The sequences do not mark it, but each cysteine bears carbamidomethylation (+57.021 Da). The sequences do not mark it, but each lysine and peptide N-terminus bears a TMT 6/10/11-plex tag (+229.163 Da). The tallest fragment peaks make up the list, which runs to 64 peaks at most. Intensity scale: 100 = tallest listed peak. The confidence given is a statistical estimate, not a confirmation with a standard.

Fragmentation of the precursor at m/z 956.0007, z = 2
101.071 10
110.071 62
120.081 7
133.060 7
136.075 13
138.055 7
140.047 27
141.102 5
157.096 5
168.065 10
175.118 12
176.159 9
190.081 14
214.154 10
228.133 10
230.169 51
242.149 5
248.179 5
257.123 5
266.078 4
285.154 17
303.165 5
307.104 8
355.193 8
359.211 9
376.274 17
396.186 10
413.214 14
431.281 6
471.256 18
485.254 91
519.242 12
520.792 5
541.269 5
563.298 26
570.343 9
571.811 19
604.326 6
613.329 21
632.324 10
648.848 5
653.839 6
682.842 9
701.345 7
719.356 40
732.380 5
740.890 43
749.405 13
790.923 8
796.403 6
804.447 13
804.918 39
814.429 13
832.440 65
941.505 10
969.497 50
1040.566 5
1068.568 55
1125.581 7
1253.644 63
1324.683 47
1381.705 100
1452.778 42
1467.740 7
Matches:
1) ECISIHVGQAGVQIGN 0.50
2) ECLSIHVGQAGVQIGN 0.50
Measured neutral mass: 1909.987 Da
Fragment matches, assuming the first:
  133.060 y1
  190.081 y2
  303.165 y3
  359.211 b1
  519.242 b2
  632.324 b3
  719.356 b4
  832.440 b5
  969.497 b6
  1068.568 b7
  1125.581 b8
  563.298 b8++
  1253.644 b9
  1324.683 b10
  1381.705 b11
  740.890 b12++
  804.918 b13++
  285.154 y3-H2O
  413.214 y4-H2O
  701.345 b4-H2O
  814.429 b5-H2O
  653.839 b10-H2O++
  682.842 b11-NH3++
  732.380 b12-NH3++
  796.403 b13-NH3++
  604.326 a3
  804.447 a5
  941.505 a6
  1040.566 a7
  157.096 internal-VG
  214.154 internal-QI-CO
  228.133 internal-VQ
  242.149 internal-QI
  257.123 internal-GQA
  101.071 imm Q
  110.071 imm H
  230.169 intact tag

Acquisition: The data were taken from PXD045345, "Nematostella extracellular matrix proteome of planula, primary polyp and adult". The material is from Nematostella vectensis. Experimental condition: material: decellularized mesoglea (extracellular matrix). The peptides come from proteins digested with trypsin. The data come from Q Exactive.